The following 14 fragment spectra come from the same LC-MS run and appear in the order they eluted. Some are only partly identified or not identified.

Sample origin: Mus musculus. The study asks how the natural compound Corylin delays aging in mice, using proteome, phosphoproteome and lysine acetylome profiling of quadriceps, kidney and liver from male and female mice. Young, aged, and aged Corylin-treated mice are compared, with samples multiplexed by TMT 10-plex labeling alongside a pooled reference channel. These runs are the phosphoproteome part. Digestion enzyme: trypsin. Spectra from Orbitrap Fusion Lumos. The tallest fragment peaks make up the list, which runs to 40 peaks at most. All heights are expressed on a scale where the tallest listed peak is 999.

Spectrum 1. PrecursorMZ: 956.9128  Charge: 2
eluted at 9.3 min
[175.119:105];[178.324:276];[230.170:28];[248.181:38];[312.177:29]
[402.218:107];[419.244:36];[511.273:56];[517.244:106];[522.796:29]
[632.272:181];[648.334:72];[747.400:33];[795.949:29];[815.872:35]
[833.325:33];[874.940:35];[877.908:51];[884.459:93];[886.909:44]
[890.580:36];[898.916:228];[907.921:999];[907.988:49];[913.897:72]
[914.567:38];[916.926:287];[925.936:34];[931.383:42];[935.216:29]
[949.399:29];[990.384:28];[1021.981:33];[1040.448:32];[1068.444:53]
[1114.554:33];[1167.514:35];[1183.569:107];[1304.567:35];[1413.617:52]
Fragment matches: 907.921 -> p-H3PO4++ | 632.272 -> b4+ | 1183.569 -> y10-H3PO4+ | 402.218 -> b2+ | 517.244 -> b3+ | 175.119 -> y1+ | 884.459 -> y7+ | 648.334 -> y5+ | 511.273 -> y4+ | 1068.444 -> b8-H3PO4+ | 1413.617 -> y12-H3PO4+ | 931.383 -> b7-H3PO4+ | 1167.514 -> b9-H3PO4+ | 1304.567 -> b10-H3PO4+ | 1114.554 -> y9+ | 747.400 -> y6+ | 312.177 -> y2+ | 230.170 -> cleaved tag
Match: (tmt)-GDDDS(ph)TEHVHQAHR
Estimated probability: 0.95
Alternatives: none found

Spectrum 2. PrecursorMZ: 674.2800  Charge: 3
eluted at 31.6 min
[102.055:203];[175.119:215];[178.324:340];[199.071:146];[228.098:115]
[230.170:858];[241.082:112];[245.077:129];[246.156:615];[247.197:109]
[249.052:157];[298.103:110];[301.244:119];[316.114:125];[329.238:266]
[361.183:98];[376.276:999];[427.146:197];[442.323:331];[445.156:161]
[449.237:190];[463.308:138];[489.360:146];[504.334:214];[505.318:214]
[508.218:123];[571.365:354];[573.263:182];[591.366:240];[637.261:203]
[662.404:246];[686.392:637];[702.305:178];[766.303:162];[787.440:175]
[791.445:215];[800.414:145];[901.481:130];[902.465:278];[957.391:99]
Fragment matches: 230.170 -> cleaved tag | 686.392 -> b4+ | 246.156 -> y2+ | 571.365 -> b3+ | 442.323 -> b2+ | 902.465 -> b6+ | 329.238 -> b1+ | 175.119 -> y1+ | 102.055 -> imm E | 637.261 -> y5+ | 573.263 -> y5-CH4SO+ | 702.305 -> y6-CH4SO+ | 787.440 -> b5+ | 766.303 -> y6+ | 508.218 -> y4+ | 301.244 -> a1+ | 361.183 -> y3+
Match: (tmt)-VIEN(deam)TDGS(ph)EEEM(ox)DAR
Estimated probability: 0.90
Alternatives: none found

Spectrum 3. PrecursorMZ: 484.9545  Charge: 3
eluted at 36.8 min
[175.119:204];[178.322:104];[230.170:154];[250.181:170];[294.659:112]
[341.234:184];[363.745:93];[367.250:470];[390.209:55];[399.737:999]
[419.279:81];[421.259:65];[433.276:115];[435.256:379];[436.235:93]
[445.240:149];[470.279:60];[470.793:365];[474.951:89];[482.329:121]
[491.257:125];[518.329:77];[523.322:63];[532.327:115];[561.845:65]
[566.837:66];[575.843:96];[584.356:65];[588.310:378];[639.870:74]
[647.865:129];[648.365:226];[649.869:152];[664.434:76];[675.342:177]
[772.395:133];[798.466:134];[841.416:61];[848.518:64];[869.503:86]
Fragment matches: 588.310 -> y5+ | 175.119 -> y1+ | 341.234 -> b4++ | 675.342 -> y6+ | 250.181 -> b2++ | 230.170 -> cleaved tag | 772.395 -> y7+ | 491.257 -> y4+ | 482.329 -> b2-NH3+ | 433.276 -> b6++ | 532.327 -> b8++ | 294.659 -> y5++ | 575.843 -> b9++ | 664.434 -> b4-NH3+ | 639.870 -> b10++ | 566.837 -> b9-H2O++ | 848.518 -> b6-NH3+ | 523.322 -> b8-H2O++ | 841.416 -> y8+ | 390.209 -> y3+
Match: (tmt)-LRLS(-h2o)PSPTSQR
Estimated probability: 0.90
Alternatives: none found

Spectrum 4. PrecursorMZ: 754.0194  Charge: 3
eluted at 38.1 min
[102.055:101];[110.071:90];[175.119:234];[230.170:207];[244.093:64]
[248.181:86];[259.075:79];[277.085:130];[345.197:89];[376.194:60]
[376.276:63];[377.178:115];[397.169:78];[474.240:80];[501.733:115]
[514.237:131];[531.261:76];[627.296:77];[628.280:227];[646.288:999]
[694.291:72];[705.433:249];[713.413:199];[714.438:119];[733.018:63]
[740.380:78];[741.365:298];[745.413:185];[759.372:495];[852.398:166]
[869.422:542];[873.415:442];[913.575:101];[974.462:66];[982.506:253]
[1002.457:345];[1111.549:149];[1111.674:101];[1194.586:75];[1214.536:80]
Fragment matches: 869.422 -> y7+ | 741.365 -> y6+ | 982.506 -> y8+ | 175.119 -> y1+ | 628.280 -> y5+ | 230.170 -> cleaved tag | 852.398 -> y7-NH3+ | 1111.549 -> y9+ | 514.237 -> y4+ | 377.178 -> y3+ | 102.055 -> imm E | 110.071 -> imm H
Match: (tmt)-MEGDLNEMEIQLNHSN(deam)R
Estimated probability: 0.95
Alternatives: none found

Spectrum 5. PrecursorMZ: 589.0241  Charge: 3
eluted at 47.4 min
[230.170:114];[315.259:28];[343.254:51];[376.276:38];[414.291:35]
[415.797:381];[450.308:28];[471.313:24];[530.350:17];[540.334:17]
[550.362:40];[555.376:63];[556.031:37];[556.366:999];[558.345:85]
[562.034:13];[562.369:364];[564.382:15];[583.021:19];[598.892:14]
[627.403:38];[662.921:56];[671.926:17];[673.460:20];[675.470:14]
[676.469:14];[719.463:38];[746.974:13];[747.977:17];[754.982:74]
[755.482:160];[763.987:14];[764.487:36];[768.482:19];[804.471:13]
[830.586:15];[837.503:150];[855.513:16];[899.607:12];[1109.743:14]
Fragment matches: 556.366 -> p-H3PO4+++ | 415.797 -> y3++ | 837.503 -> b7-H3PO4+ | 230.170 -> cleaved tag | 558.345 -> b4+ | 555.376 -> y6-H3PO4++ | 662.921 -> y9-H3PO4++ | 343.254 -> b1+ | 627.403 -> y8-H3PO4++ | 376.276 -> y1+ | 414.291 -> b2+ | 315.259 -> a1+ | 450.308 -> y4-H3PO4++ | 471.313 -> b3+ | 583.021 -> p-H2O+++ | 768.482 -> b6+ | 530.350 -> a4+ | 540.334 -> b4-H2O+ | 830.586 -> y3+ | 1109.743 -> y6-H3PO4+ | 598.892 -> y7-H3PO4++ | 899.607 -> y4-H3PO4+
Match: (tmt)-LAGSPLS(ph)PK(tmt)K(tmt)
Estimated probability: 0.99
Alternatives: none found

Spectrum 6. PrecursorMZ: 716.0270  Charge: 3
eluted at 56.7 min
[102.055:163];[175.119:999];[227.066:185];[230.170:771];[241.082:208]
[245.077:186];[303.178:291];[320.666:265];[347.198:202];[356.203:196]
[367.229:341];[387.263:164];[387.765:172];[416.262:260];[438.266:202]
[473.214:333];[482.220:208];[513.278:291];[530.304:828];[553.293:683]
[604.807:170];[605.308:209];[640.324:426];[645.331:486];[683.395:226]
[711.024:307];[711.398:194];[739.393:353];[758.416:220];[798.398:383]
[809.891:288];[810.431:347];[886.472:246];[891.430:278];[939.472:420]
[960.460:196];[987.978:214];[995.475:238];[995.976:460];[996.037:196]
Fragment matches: 175.119 -> y1+ | 530.304 -> y4+ | 230.170 -> cleaved tag | 553.293 -> b3+ | 645.331 -> y5+ | 640.324 -> b4+ | 939.472 -> b7+ | 739.393 -> b5+ | 810.431 -> b6+ | 367.229 -> b1+ | 303.178 -> y2+ | 513.278 -> y4-NH3+ | 320.666 -> b4++ | 416.262 -> y3+ | 886.472 -> y7+ | 758.416 -> y6+ | 438.266 -> b2+ | 711.398 -> a5+ | 102.055 -> imm E
Match: (tmt)-HADSVAELGEQIDNLQR and a sodium ion in place of a proton (+21.982 Da), position not fixed by the fragments
Estimated probability: 0.90
Alternatives: none found

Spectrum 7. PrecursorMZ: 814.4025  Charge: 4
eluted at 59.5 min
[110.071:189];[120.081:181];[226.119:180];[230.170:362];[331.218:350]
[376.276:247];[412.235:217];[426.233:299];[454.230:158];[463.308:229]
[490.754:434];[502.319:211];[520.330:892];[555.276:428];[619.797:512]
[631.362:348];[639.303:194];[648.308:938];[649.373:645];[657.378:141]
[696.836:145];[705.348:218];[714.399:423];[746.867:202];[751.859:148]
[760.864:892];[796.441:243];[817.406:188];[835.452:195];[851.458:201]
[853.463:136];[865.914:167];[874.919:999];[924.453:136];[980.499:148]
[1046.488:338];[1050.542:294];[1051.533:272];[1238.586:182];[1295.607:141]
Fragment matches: none made
Match: none found

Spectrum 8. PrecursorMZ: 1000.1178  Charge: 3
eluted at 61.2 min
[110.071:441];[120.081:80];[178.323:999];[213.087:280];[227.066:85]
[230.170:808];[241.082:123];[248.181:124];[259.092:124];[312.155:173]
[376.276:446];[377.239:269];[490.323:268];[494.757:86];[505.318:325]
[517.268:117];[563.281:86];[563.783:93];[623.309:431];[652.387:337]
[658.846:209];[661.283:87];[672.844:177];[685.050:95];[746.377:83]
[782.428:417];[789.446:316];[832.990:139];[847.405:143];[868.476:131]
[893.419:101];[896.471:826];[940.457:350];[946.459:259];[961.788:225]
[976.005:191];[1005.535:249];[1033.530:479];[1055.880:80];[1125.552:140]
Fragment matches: 896.471 -> b5+ | 230.170 -> cleaved tag | 1033.530 -> b6+ | 376.276 -> y1+ | 110.071 -> imm H | 623.309 -> b8++ | 782.428 -> b4+ | 652.387 -> y3+ | 505.318 -> y2+ | 789.446 -> y4+ | 213.087 -> int PD | 377.239 -> b1+ | 490.323 -> b2+ | 1005.535 -> a6+ | 672.844 -> b9++ | 312.155 -> int PDV | 847.405 -> b12++ | 868.476 -> a5+ | 517.268 -> b6++ | 661.283 -> int PDVFSD | 746.377 -> b10++ | 120.081 -> imm F
Match: (tmt)-FIYENHPDVFSDS(ph)SM(ox)DHFQ(deam)K(tmt)
Estimated probability: 0.90
Alternatives: none found

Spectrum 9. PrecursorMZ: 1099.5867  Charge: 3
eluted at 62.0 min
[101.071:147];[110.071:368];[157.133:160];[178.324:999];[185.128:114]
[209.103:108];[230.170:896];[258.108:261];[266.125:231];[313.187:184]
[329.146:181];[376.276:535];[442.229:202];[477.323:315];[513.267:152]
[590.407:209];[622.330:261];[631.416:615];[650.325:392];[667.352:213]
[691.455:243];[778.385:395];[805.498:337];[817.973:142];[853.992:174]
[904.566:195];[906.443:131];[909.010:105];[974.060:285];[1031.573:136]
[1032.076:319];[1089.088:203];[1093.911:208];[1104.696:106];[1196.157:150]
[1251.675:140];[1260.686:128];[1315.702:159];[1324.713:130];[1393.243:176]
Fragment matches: 230.170 -> cleaved tag | 631.416 -> y7++ | 376.276 -> y1+ | 778.385 -> b7+ | 650.325 -> b6+ | 110.071 -> imm H | 805.498 -> y5+ | 1032.076 -> y14++ isotope | 477.323 -> y2+ | 974.060 -> y13++ | 622.330 -> a6+ | 258.108 -> int QE | 691.455 -> y4+ | 266.125 -> int HQ | 590.407 -> y3+ | 1093.911 -> p-NH3+++ | 1089.088 -> y15++ | 442.229 -> b4+ | 904.566 -> y6+ | 313.187 -> b3+ | 329.146 -> int QEA | 157.133 -> a2+ | 1315.702 -> y19-NH3++ | 513.267 -> b5+ | 1196.157 -> y17++ | 101.071 -> imm Q | 817.973 -> y10++ | 1251.675 -> y18-NH3++ | 1031.573 -> y14++ | 906.443 -> b8+ | 185.128 -> b2+ | 209.103 -> int AH | 909.010 -> y12-NH3++
Match: ALQEAHQQTLDDLQAEEDK(tmt)VNTLTK(tmt)
Estimated probability: 0.99
Alternatives: none found

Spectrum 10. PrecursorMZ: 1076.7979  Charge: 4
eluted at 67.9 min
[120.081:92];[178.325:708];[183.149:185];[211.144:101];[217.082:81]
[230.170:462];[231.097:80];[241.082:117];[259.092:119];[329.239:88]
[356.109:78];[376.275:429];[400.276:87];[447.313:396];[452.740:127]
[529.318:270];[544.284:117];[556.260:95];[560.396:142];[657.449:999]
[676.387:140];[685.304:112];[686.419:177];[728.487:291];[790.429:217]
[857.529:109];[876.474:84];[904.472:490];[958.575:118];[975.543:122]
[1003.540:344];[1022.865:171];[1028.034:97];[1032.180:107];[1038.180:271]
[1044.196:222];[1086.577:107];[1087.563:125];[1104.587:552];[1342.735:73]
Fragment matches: 657.449 -> y4+ | 1104.587 -> b8+ | 904.472 -> b6+ | 230.170 -> cleaved tag | 376.275 -> y1+ | 447.313 -> y2+ | 1003.540 -> b7+ | 728.487 -> y5+ | 529.318 -> b3+ | 790.429 -> b5+ | 183.149 -> int PL-CO | 560.396 -> y3+ | 676.387 -> b4+ | 1087.563 -> b8-NH3+ | 975.543 -> a7+ | 259.092 -> int EE | 958.575 -> y7+ | 241.082 -> int EE-H2O | 685.304 -> int PLSEEE | 857.529 -> y6+ | 1086.577 -> b8-H2O+ | 211.144 -> int PL | 556.260 -> int PLSEE | 120.081 -> imm F | 329.239 -> b1+ | 400.276 -> b2+ | 876.474 -> a6+ | 217.082 -> int SE | 231.097 -> int ET | 1342.735 -> y11+
Match: (tmt)-VAEFNNVTPLSEEEVTSVK(tmt)DM(ox)S(ph)PSAETEAPLAK(tmt) with an M+1 precursor
Estimated probability: 0.60
Alternatives: (tmt)-VAEFNNVTPLS(ph)EEEVTSVK(tmt)DM(ox)SPSAETEAPLAK(tmt) with an M+1 precursor (0.15); (tmt)-VAEFNNVTPLSEEEVTS(ph)VK(tmt)DM(ox)SPSAETEAPLAK(tmt) with an M+1 precursor (0.15); (tmt)-VAEFNNVTPLSEEEVT(ph)SVK(tmt)DM(ox)SPSAETEAPLAK(tmt) with an M+1 precursor (0.05)
Localization is not certain.

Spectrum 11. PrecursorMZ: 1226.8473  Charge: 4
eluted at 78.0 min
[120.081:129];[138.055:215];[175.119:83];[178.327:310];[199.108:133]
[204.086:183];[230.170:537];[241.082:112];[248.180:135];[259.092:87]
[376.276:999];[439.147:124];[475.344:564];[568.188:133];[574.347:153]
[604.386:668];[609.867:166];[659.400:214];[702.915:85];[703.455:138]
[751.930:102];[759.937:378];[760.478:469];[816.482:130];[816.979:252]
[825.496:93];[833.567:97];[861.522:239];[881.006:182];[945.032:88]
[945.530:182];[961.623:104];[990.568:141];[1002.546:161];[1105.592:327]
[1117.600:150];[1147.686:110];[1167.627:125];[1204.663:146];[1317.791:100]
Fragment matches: 376.276 -> y1+ | 604.386 -> y3+ | 475.344 -> y2+ | 230.170 -> cleaved tag | 760.478 -> y5+ | 759.937 -> b10++ | 1105.592 -> y8+ | 816.979 -> b11++ isotope | 861.522 -> y6+ | 659.400 -> b8++ | 945.530 -> b13++ isotope | 609.867 -> b7++ | 574.347 -> b6++ | 1204.663 -> y9+ | 990.568 -> y7+ | 703.455 -> y4+ | 199.108 -> int PT | 816.482 -> b11++ | 120.081 -> imm F | 241.082 -> int EE-H2O | 1147.686 -> b6+ | 961.623 -> b4+ | 1317.791 -> b8+ | 833.567 -> b3+ | 945.032 -> b13++ | 259.092 -> int EE | 702.915 -> b9++
Match: (tmt)-FK(tmt)VQGEAVSNIQENTQT(ph)PTVQEESEEEEVDETGVEVK(tmt) with an M+1 precursor
Estimated probability: 0.35
Alternatives: (tmt)-FK(tmt)VQGEAVSNIQEN(deam)T(ph)QTPTVQEESEEEEVDETGVEVK(tmt) (0.20); (tmt)-FK(tmt)VQGEAVSNIQENTQTPTVQEES(ph)EEEEVDETGVEVK(tmt) with an M+1 precursor (0.15); (tmt)-FK(tmt)VQGEAVSNIQENTQTPT(ph)VQEESEEEEVDETGVEVK(tmt) with an M+1 precursor (0.10)

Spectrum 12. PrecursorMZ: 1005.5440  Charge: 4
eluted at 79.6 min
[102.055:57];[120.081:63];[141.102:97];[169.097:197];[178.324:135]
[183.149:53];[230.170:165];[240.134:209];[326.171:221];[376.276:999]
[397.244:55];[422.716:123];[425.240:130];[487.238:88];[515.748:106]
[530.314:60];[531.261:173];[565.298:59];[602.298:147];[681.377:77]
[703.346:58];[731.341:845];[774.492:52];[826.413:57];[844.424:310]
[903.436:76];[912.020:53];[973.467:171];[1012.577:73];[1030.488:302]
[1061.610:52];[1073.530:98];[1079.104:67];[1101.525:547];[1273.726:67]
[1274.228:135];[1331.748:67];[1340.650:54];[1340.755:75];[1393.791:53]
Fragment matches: 376.276 -> y1+ | 731.341 -> b5+ | 1101.525 -> b9+ | 844.424 -> b6+ | 1030.488 -> b8+ | 326.171 -> int PLD | 240.134 -> int APA | 169.097 -> int AP | 531.261 -> b3+ | 973.467 -> b7+ | 230.170 -> cleaved tag | 602.298 -> b4+ | 425.240 -> int PLDV | 1073.530 -> a9+ | 141.102 -> int AP-CO | 681.377 -> y3+ | 1331.748 -> y19-NH3++ | 565.298 -> int PAAPLD | 703.346 -> a5+ | 826.413 -> b6-H2O+ | 102.055 -> imm E | 1340.650 -> b12+ | 912.020 -> y11-H2O++
Match: (tmt)-DADAEIEGAPAAPLDVVSLDANK(tmt)DYIIISW(diox)K(tmt)
Estimated probability: 0.40
Alternatives: none found

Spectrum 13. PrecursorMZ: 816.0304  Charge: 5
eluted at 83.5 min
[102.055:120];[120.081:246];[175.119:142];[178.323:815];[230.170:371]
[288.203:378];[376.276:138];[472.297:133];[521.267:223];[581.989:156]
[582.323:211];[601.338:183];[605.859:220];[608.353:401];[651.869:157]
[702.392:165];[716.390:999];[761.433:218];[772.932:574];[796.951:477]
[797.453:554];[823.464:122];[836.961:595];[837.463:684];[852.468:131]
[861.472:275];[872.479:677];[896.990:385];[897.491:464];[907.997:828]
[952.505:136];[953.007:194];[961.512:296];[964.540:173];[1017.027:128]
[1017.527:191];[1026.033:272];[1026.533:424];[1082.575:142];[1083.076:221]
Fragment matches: 716.390 -> b8++ | 907.997 -> b12++ | 837.463 -> b10++ isotope | 872.479 -> b11++ | 836.961 -> b10++ | 772.932 -> b9++ | 797.453 -> y12-H3PO4++ isotope | 796.951 -> y12-H3PO4++ | 897.491 -> y14-H3PO4++ isotope | 1026.533 -> y16-H3PO4++ isotope | 608.353 -> b6++ | 896.990 -> y14-H3PO4++ | 288.203 -> y2+ | 230.170 -> cleaved tag | 961.512 -> y15-H3PO4++ | 861.472 -> y13-H3PO4++ | 1026.033 -> y16-H3PO4++ | 1083.076 -> y17-H3PO4++ isotope | 605.859 -> y8++ | 761.433 -> y11-H3PO4++ | 601.338 -> b3+ | 964.540 -> b13++ | 651.869 -> b7++ | 1082.575 -> y17-H3PO4++ | 175.119 -> y1+ | 472.297 -> b2+ | 102.055 -> imm E
Match: (tmt)-Q(deam)IEQEK(tmt)SELQAALEEAEAS(ph)LEHEEGK(tmt)ILR
Estimated probability: 0.90
Alternatives: none found

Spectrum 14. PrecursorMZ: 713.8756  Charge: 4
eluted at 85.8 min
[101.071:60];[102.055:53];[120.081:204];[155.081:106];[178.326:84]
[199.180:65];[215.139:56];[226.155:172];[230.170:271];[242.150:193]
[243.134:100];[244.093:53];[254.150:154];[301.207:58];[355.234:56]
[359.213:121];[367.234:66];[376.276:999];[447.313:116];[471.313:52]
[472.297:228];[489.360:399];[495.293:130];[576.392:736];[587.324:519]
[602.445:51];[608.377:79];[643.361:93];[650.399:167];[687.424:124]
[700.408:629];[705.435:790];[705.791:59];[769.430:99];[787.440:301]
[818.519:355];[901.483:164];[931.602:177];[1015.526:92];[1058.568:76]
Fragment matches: 376.276 -> y1+ | 705.435 -> y4+ | 576.392 -> y3+ | 700.408 -> b4+ | 587.324 -> b3+ | 489.360 -> y2+ | 818.519 -> y5+ | 787.440 -> b5+ | 230.170 -> cleaved tag | 472.297 -> b2+ | 242.150 -> int LQ | 931.602 -> y6+ | 901.483 -> b6+ | 254.150 -> int PGV | 495.293 -> int PGVLQ | 687.424 -> y4-H2O+ | 359.213 -> b1+ | 155.081 -> int GP | 243.134 -> int LE | 769.430 -> b5-H2O+ | 1015.526 -> b7+ | 608.377 -> int PGVLQL | 367.234 -> int PGVL | 101.071 -> imm Q | 355.234 -> int LQL | 215.139 -> int LE-CO | 102.055 -> imm E
Match: (tmt)-ELDLSNNC(mmts)M(ox)GGPGVLQLLESLK(tmt) with an M+2 precursor
Estimated probability: 0.70
Alternatives: (tmt)-ELDLSNNC(mmts)MGGP(ox)GVLQLLESLK(tmt) with an M+2 precursor (0.25)
Localization is not certain.